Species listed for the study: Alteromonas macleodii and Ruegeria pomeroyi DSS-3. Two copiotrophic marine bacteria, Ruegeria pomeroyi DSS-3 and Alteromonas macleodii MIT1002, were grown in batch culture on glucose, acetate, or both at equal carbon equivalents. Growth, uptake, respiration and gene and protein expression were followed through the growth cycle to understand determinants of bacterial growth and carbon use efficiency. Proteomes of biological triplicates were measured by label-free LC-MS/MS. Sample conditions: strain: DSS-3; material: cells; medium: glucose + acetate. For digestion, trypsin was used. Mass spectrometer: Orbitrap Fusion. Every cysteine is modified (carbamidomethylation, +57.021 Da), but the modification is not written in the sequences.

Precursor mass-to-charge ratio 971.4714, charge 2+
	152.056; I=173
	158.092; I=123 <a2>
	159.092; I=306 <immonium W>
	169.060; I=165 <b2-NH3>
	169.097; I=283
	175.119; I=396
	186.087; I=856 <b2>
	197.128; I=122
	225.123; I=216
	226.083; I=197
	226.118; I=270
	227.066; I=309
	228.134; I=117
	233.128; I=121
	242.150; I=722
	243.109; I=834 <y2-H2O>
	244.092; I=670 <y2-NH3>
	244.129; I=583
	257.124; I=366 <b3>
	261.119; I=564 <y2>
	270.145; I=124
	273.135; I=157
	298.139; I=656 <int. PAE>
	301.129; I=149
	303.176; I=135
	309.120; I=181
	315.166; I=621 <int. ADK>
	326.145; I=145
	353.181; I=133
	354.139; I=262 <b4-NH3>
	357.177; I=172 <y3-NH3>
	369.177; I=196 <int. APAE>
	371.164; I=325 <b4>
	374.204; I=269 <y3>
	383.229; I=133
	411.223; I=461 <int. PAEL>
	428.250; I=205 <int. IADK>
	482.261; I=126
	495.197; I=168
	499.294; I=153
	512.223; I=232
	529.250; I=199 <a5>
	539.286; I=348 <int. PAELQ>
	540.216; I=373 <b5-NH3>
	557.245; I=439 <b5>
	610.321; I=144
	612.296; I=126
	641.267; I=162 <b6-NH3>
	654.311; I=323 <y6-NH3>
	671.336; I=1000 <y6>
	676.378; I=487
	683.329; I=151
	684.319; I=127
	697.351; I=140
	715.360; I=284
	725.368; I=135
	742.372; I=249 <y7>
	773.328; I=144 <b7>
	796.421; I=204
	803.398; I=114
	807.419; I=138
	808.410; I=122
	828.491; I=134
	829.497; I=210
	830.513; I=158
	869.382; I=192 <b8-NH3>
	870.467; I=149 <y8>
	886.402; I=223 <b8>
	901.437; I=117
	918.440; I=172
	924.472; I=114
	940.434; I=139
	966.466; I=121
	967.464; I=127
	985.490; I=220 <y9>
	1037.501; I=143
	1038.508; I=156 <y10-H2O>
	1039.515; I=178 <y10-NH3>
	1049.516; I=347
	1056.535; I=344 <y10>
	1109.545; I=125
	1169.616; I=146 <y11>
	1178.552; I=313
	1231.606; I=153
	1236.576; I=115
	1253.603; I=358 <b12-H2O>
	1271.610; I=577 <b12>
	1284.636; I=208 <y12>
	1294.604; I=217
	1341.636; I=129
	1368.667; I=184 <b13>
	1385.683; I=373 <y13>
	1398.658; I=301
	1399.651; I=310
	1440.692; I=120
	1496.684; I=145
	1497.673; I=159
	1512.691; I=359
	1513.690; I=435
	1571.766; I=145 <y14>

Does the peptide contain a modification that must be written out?
None to report.

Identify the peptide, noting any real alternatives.
ANANWTDIADKAPAELQN, probability 99%

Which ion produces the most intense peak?
The peak at m/z 671.336 is assigned to y6, which represents the last 6 residues (PAELQN), charge 1+.